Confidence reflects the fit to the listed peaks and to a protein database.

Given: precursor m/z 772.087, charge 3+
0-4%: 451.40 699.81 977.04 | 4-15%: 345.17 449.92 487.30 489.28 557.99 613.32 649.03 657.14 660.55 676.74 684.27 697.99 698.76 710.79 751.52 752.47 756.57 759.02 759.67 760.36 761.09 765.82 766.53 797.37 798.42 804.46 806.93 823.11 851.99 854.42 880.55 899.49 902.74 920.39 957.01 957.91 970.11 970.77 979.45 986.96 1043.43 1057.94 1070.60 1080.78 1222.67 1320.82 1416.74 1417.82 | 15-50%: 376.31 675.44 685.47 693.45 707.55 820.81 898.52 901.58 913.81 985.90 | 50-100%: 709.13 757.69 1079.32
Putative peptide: no peptide assigned
Measured neutral mass: 2313.239 Da

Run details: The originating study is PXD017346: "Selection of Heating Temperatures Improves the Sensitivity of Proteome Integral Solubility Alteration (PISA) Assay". Origin (species): Homo sapiens. Lysates reduced (TCEP), alkylated (iodoacetamide), SP3 on-bead Lys-C/trypsin digestion, TMT labelling, pooling, high-pH reversed-phase fractionation into 24 fractions; LC-MS/MS with FAIMS on Orbitrap Fusion. Recorded for this sample: material: cell line lysate. The protease used was trypsin. Acquired on Orbitrap Fusion with CID. Fragment tolerance: 0.5 m/z.